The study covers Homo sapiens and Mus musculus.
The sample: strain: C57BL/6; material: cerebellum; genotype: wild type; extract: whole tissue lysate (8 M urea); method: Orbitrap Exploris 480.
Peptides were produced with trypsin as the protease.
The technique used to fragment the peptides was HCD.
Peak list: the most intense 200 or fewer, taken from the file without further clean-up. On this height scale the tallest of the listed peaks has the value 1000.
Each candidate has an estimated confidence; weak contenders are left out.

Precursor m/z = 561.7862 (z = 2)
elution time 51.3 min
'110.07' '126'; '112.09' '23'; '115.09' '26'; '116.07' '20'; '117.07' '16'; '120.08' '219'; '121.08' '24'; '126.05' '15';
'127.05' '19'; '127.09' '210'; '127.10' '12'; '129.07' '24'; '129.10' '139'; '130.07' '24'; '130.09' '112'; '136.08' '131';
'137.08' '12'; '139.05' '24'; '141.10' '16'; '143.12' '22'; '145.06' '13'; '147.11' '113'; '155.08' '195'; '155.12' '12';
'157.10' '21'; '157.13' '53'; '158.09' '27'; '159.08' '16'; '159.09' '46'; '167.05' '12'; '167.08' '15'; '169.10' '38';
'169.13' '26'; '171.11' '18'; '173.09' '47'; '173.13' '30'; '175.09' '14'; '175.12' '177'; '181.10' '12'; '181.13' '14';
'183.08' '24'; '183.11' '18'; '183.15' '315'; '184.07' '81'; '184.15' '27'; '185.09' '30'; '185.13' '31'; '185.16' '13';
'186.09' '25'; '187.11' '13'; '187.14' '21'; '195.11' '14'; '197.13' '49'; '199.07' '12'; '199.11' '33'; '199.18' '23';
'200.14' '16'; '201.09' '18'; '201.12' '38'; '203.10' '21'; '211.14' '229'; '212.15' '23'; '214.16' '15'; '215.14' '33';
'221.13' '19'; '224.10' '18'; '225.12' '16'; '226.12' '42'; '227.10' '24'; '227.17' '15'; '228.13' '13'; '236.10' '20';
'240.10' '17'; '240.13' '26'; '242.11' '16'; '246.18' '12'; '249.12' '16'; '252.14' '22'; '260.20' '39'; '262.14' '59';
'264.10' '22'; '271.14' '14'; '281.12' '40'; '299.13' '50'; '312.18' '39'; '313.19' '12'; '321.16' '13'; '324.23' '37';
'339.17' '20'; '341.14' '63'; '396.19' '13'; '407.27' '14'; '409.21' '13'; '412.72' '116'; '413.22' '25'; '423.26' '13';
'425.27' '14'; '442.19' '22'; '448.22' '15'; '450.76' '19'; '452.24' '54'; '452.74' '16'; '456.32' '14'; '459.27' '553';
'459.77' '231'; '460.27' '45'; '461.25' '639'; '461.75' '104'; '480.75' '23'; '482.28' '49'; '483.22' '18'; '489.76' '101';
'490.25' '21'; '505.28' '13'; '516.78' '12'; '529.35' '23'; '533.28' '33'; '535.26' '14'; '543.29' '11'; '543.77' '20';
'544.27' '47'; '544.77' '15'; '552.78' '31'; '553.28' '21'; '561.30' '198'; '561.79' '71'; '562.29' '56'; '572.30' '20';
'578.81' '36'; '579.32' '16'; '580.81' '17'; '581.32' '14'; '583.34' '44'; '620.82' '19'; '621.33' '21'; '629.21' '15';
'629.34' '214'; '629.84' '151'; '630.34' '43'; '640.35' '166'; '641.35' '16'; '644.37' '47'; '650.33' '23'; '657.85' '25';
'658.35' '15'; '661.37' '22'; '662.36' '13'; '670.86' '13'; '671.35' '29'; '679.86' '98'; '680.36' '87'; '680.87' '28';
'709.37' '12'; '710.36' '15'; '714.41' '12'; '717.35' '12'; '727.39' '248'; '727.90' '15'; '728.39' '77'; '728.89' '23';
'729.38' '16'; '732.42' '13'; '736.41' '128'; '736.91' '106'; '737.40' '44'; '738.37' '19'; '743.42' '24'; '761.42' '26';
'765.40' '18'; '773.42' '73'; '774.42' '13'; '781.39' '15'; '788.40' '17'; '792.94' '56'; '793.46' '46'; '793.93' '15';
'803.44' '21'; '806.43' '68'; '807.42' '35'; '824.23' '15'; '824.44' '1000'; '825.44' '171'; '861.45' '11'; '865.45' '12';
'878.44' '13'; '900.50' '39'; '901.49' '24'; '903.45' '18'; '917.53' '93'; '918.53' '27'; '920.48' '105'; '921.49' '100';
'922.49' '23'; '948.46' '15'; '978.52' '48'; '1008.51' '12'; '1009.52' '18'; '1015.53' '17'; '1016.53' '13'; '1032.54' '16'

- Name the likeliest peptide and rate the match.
  * GSGPPSGTGLHR (confidence 0.99)

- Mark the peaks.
  immonium H	110.07
immonium R-17	112.09
a2	117.07
b2-18	127.05
internal-GP-28	127.09
internal-GL-28	143.12
b2	145.06
internal-GP	155.08
internal-PS-28	157.10
y1-17	158.09
internal-GT	159.08
internal-PS-18	167.08
internal-GL	171.11
y1	175.12
b3-18	184.07
internal-PS	185.09
internal-PP	195.11
internal-SGP-18	224.10
internal-SGP	242.11
internal-GPP	252.14
a4	271.14
b4-18	281.12
b4	299.13
y2	312.18
internal-SGPP	339.17
b5	396.19
y8^2	412.72
y8^2 M+1	413.22
y9-18^2	452.24
y9-17^2	452.74
y9^2	461.25
y9^2 M+1	461.75
y10-18^2	480.75
y4	482.28
b6	483.22
y10^2	489.76
y11^2	533.28
prec-18^2	552.78
prec-18^2 M+1	553.28
prec^2	561.79
prec^2 M+1	562.29
y5	583.34
y6	640.35
y6 M+1	641.35
y7-18	709.37
y7-17	710.36
y7	727.39
y7 M+1	728.39
y7 M+2	729.38
y8-18	806.43
y8	824.44
y8 M+1	825.44
b11	948.46
y10	978.52

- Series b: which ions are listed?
  b2, b4, b5, b6 and b11.

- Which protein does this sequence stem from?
  Phosphatidylethanolamine-binding protein 1 (Pebp1, P70296, Mus musculus), residues 108 to 119.

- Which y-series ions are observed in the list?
  y1, y2, y4, y5, y6, y7, y8, y9, y10 and y11.

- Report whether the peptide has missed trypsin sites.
  Zero.